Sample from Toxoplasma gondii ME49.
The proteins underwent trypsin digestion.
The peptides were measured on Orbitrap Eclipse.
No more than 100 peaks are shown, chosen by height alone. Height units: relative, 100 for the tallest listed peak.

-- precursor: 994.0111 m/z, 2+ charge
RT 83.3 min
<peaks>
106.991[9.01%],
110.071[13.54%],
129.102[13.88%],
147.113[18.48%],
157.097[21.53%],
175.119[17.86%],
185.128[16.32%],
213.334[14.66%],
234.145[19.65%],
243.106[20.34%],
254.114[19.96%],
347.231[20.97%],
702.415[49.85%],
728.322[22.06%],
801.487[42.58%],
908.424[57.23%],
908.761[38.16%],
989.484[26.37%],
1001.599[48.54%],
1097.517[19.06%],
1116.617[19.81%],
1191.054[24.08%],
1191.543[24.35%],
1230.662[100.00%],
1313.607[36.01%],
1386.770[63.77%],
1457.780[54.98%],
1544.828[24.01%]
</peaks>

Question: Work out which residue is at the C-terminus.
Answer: K, lysine.

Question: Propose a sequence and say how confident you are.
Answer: GSNPSSAGVNDSIVNQLLSK, 0.99

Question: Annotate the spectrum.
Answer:
* 129.102 = y1-H2O
* 147.113 = y1
* 157.097 = internal GV
* 234.145 = y2
* 347.231 = y3
* 702.415 = y6
* 801.487 = y7
* 1001.599 = y9
* 1116.617 = y10
* 1230.662 = y11
* 1386.770 = y13
* 1457.780 = y14
* 1544.828 = y15

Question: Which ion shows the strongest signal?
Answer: m/z 1230.662: y11, the last 11 residues (NDSIVNQLLSK), charge 1+.

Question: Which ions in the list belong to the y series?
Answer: y1, y2, y3, y6, y7, y9, y10, y11, y13, y14 and y15.

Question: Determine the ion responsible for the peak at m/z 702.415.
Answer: What appears at m/z 702.415 is y6, namely the last 6 residues (NQLLSK), charge 1+.

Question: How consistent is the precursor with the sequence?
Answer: We calculate m/z 994.0082, so the error is +2.9 ppm.